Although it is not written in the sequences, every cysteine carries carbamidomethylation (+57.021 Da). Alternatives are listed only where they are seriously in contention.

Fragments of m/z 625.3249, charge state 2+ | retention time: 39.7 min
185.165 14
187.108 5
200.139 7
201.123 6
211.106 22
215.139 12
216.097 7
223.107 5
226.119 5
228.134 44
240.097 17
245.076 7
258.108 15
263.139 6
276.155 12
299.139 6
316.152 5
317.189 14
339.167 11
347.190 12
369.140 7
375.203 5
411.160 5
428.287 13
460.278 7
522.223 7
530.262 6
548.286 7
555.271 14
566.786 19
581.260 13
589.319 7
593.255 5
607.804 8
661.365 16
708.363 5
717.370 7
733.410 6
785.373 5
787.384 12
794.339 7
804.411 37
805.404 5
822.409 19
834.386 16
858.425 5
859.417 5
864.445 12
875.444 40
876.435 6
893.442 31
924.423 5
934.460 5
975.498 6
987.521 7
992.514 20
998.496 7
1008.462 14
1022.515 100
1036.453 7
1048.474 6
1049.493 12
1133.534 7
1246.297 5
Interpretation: VQFASQELAEK - weak; VQFASQEIAEK - weak
Identified fragments under the best match: 276.155 -> y2, 347.190 -> y3, 460.278 -> y4, 589.319 -> y5, 717.370 -> y6, 804.411 -> y7, 875.444 -> y8, 1022.515 -> y9, 228.134 -> b2, 375.203 -> b3, 787.384 -> y7-17, 858.425 -> y8-17, 566.786 -> y10-18^2, 211.106 -> b2-17, 200.139 -> a2, 216.097 -> internal-SQ, 240.097 -> internal-QE-18, 258.108 -> internal-QE

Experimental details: Origin (species): Homo sapiens. Sample details: material: cell lysate tryptic digest; method: 1D RP UHPLC-MS/MS, 90 min gradient. Peptide fragmentation: HCD.